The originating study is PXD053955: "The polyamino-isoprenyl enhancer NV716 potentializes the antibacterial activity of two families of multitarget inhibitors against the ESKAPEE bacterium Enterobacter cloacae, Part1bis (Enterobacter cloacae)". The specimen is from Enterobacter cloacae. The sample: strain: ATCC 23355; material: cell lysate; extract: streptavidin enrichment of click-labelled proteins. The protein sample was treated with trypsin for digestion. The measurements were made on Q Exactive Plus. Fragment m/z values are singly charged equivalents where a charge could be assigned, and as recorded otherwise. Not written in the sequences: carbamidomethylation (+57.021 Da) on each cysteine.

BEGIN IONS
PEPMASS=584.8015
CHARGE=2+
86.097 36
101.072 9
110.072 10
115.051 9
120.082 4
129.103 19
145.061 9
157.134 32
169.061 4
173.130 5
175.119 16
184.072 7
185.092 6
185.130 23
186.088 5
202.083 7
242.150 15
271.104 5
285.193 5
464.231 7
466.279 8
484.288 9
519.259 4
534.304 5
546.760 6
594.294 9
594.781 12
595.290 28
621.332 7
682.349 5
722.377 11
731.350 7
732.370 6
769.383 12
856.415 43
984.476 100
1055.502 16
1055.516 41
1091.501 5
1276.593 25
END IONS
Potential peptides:
* LAGASSTDKYR (99%)
Molecular formula: C49H81N15O18
Calculated mass: 1167.5884 Da
Bonds covered: 8 of 10
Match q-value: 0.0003
Order not shown by the fragments: T7-D8, K9-Y10
Matched peaks: 86.097 = immonium L/I; 157.134 = a2; 175.119 = y1; 185.130 = b2; 242.150 = b3; 464.231 = y8(2+); 466.279 = y3; 519.259 = y10-H2O(2+); 682.349 = y5; 769.383 = y6; 856.415 = y7; 984.476 = y9; 1055.516 = y10